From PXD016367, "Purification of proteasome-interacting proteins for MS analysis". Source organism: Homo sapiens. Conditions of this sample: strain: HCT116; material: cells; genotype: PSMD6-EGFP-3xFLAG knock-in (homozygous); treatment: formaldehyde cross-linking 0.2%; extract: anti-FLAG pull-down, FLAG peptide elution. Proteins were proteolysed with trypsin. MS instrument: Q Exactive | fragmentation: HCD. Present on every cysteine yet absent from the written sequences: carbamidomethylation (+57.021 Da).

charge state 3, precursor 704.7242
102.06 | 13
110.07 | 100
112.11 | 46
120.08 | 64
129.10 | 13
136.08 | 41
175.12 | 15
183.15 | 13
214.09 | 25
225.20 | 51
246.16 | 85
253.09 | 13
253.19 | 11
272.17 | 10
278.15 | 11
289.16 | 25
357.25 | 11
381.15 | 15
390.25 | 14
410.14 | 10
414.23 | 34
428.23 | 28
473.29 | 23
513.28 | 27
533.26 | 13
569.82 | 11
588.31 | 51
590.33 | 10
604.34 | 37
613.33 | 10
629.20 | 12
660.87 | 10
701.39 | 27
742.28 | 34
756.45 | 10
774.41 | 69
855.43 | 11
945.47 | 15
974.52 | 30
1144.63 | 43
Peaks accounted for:
- 175.12: y1+
- 246.16: y2+
- 533.26: y5+
- 774.41: y8+
- 974.52: y10+
- 1144.63: y12+
- 253.19: b2+
- 390.25: b3+
- 604.34: b5+
- 855.43: b7+
- 428.23: b7++
- 513.28: b9++
- 569.82: b10++
- 613.33: b11++
- 660.87: b12-H2O++
- 112.11: a1+
- 225.20: a2+
- 110.07: imm H
Peptide matches:
- [Delta:H(2)C(2)]-ILHVDNHIGISIAGLTADAR, probability 80%
- something else, probability 20%
Precursor neutral mass: 2111.151 Da